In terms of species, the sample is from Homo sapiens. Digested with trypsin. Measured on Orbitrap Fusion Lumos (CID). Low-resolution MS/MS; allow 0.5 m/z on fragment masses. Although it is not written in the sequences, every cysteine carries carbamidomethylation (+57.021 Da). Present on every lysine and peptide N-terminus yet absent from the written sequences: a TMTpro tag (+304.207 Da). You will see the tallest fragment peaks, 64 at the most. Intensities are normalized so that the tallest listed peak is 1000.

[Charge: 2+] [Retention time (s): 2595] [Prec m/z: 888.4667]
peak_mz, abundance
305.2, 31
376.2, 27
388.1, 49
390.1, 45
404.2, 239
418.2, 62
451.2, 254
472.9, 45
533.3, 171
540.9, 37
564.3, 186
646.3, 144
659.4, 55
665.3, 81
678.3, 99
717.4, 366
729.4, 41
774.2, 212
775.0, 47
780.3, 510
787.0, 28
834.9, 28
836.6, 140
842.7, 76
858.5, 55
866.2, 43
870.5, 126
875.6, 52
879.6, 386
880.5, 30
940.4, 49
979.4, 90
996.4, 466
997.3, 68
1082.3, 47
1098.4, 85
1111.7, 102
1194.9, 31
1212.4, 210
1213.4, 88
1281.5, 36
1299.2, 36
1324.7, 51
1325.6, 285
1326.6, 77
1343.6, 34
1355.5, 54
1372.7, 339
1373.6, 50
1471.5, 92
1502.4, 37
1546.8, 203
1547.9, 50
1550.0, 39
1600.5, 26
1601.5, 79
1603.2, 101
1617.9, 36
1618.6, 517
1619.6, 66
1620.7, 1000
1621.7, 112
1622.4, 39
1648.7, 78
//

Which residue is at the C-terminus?
K, that is, lysine.

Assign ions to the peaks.
a1 = 376.2, b1 = 404.2, y1 = 451.2, b2 or y2 = 564.3, b3 = 665.3, y3 = 678.3, b4 = 780.3, y5 = 836.6, prec-H2O++ = 879.6, b5 = 940.4, b6-H2O or y6-NH3 = 979.4, y6 = 996.4, b7 = 1098.4, y7 = 1111.7, y8 or b8 = 1212.4, b9 = 1325.6, b9 iso1 = 1326.6, y9-NH3 = 1355.5, y9 = 1372.7, y9 iso1 = 1373.6

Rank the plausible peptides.
VCTDCGTNLK
Confidence in the match: high

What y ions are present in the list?
y1, y3, y5, y6, y7 and y9.

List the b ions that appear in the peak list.
b1, b3, b4, b5, b7 and b9.

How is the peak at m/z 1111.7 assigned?
That's y7 at m/z 1111.7, in other words the last 7 residues (DCGTNLK), charge 1+.